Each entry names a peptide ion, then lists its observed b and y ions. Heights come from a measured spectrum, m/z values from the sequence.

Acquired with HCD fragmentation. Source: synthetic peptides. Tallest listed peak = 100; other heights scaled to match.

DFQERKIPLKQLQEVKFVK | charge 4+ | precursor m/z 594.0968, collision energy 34
147.113 100 y1
197.128 15 y3++
246.181 21 y2
263.103 15 b2
310.710 5 y5++
375.231 10 y6++
391.161 8 b3
393.250 19 y3
459.246 63 b7++
461.930 4 b11+++
486.301 29 y12+++
507.772 7 b8++
521.345 20 y4
542.310 41 b13+++
559.832 6 y9++
585.325 13 b14+++
620.413 15 y5
623.880 26 y10++
628.362 13 b10++
680.422 14 y11++
692.391 13 b11++
704.428 21 y17+++
710.069 8 b17+++
728.948 66 y12++
748.933 7 b12++
749.456 23 y6
804.400 61 b6
877.483 23 b14++
877.514 23 y7
917.484 32 b7
927.018 9 b15++
990.598 19 y8
1118.657 10 y9

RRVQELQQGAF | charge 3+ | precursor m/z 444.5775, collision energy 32
157.108 1 b2++
166.086 57 y1
237.123 6 y2
270.672 1 b4++
335.193 14 b5++
391.735 23 b6++
455.764 66 b7++
519.794 27 b8++
548.305 100 b9++
583.823 16 b10++
669.379 1 b5
782.463 3 b6
910.522 3 b7

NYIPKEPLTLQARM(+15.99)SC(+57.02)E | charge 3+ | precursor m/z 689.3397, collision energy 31
148.060 22 y1
278.114 100 b2
308.091 15 y2
391.198 79 b3
395.123 2 y3
421.724 5 b7++
449.181 2 y7++
488.250 1 b4
505.723 2 y8++
528.790 1 b9++
542.159 2 y4
649.361 4 b11++
661.316 6 y11++
684.880 4 b12++
698.260 15 y5
725.837 2 y12++
745.388 12 b6
762.930 2 b13++
769.297 42 y6
789.884 5 y13++
836.448 2 b14++
838.411 37 y14++
842.441 4 b7
879.964 1 b15++
894.953 11 y15++
897.355 42 y7
955.525 6 b8
1010.439 17 y8
1056.572 7 b9
1111.487 17 y9
1169.656 2 b10
1224.571 2 y10
1321.624 19 y11
1450.667 4 y12

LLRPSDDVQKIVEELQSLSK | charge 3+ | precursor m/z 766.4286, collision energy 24
147.113 8 y1
234.145 18 y2
347.229 9 y3
383.277 12 b3
434.261 13 y4
512.775 12 b9++
562.320 11 y5
573.324 8 y10++
576.822 20 b10++
633.364 100 b11++
637.372 22 y11++
675.404 13 y6
682.388 11 b6
682.898 55 b12++
747.420 21 b13++
750.935 27 y13++
797.415 30 b7
804.446 28 y7
808.449 15 y14++
811.941 15 b14++
868.483 16 b15++
896.484 22 b8
932.512 12 b16++
933.489 41 y8
1024.542 46 b9
1032.557 65 y9
1032.570 65 b18++
1145.641 38 y10
1152.637 13 b10

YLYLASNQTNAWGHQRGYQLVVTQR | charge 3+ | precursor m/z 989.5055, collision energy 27
175.119 4 y1
277.155 79 b2
303.178 2 y2
440.218 67 b3
503.294 3 y4
553.302 13 b4
610.349 6 y10++
624.339 9 b5
674.378 10 y11++
711.371 2 b6
715.446 3 y6
742.908 8 y12++
771.418 33 y13++
864.458 19 y14++
899.977 12 y15++
952.464 2 b16++
953.473 5 b8
956.998 19 y16++
980.974 5 b17++
1007.522 32 y17++
1071.551 20 y18++
1128.573 35 y19++
1172.089 100 y20++
1207.607 98 y21++
1264.149 43 y22++
1345.681 29 y23++

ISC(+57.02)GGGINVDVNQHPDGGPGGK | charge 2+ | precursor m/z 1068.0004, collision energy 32
358.208 25 y4
415.230 9 y5
472.251 45 y6
532.218 14 b6
587.278 8 y7
645.302 7 b7
684.331 100 y8
745.853 9 y15++
759.345 8 b8
821.390 21 y9
859.416 7 y18++
949.449 6 y10
967.942 11 y20++
973.441 6 b10
1011.458 7 y21++
1063.492 29 y11
1162.560 19 y12
1277.587 35 y13
1376.655 16 y14
1451.670 11 b14
1490.698 32 y15

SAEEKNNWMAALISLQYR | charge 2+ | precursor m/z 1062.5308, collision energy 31
159.076 20 b2
175.119 20 y1
288.119 32 b3
338.182 17 y2
417.162 33 b4
466.241 29 y3
545.257 14 b5
579.325 19 y4
659.299 32 b6
666.357 100 y5
773.342 22 b7
779.441 54 y6
854.454 20 y14++
892.525 51 y7
918.975 9 y15++
959.422 16 b8
963.562 63 y8
975.475 4 b17++
983.496 5 y16++
1034.599 93 y9
1090.462 8 b9
1161.499 5 b10
1165.640 88 y10
1232.536 5 b11
1345.620 4 b12
1351.719 38 y11
1458.705 5 b13
1465.762 26 y12
1579.805 32 y13
1707.900 3 y14

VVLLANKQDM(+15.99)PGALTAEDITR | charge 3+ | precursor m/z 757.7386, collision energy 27
175.119 8 y1
199.144 97 b2
276.167 7 y2
312.228 60 b3
389.251 15 y3
425.312 16 b4
491.290 5 b9++
496.349 5 b5
504.278 10 y4
564.808 12 b10++
572.304 71 y11++
641.845 12 b12++
677.363 16 b13++
704.357 46 y6
805.405 100 y7
831.412 11 y15++
888.433 23 y16++
918.489 56 y8
923.952 53 y17++
980.494 54 y18++
989.526 18 y9
1037.036 65 y19++
1046.548 17 y10
1086.570 6 y20++
1128.608 25 b10
1143.600 57 y11
1290.636 8 y12

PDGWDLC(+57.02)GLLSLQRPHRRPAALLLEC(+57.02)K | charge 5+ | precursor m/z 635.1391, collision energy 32
147.113 53 y1
213.087 86 b2
270.108 32 b3
307.143 96 y2
456.188 12 b4
549.270 6 y4
571.215 83 b5
653.379 15 y16+++
662.354 10 y5
682.390 62 y17+++
684.299 22 b6
720.085 72 y18+++
757.779 29 y19+++
776.786 100 y20+++
830.130 92 y21+++
867.825 21 y22+++
906.167 45 y23+++
1079.558 9 b18++

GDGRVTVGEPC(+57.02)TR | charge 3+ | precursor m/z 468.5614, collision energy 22
175.119 1 y1
267.129 71 y4++
293.651 3 b6++
343.185 6 b7++
360.161 3 y6++
371.696 5 b8++
409.695 5 y7++
436.217 24 b9++
533.250 100 y4
586.294 8 b6
616.314 9 y11++
662.293 3 y5
685.363 23 b7
719.314 26 y6
742.384 16 b8
871.427 28 b9